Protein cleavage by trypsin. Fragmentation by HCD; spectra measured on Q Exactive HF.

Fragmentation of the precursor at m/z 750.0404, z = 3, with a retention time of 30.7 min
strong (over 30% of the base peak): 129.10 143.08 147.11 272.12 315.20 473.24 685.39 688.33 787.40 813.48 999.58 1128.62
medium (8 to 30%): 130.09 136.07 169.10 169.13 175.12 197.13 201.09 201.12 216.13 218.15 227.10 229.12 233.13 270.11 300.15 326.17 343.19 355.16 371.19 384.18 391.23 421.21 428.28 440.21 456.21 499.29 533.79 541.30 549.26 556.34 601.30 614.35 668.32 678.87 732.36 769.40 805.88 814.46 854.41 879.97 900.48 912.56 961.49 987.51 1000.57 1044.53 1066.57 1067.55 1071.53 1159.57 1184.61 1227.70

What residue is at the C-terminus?
Arginine, symbol R.

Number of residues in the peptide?
21 amino acid residues.

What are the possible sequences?
SKPVEPPPEQN(deam)GSIVSQPNSR - 0.99

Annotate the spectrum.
{"175.12": "y_1 +R", "473.24": "y_4 +PNS", "601.30": "y_5 +Q", "688.33": "y_6 +S", "787.40": "y_7 +V", "900.48": "y_8 +I", "987.51": "y_9 +S", "1044.53": "y_10 +G", "1159.57": "y_11 +N(deam)", "805.88": "y_15^2", "854.41": "y_16^2 +P", "216.13": "b_2 +SK", "541.30": "b_5 +PVE", "961.49": "b_9", "456.21": "y_4-NH3", "769.40": "y_7-H2O", "814.46": "b_8-H2O", "1071.53": "b_10-H2O", "326.17": "internal-PVE", "355.16": "internal-PEQ", "421.21": "internal-EPPP", "549.26": "internal-PPPEQ"}

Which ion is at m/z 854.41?
m/z: 854.41 | Ion: y_16^2 | Description: the last 16 residues (PPPEQNGSIVSQPNSR), charge 2+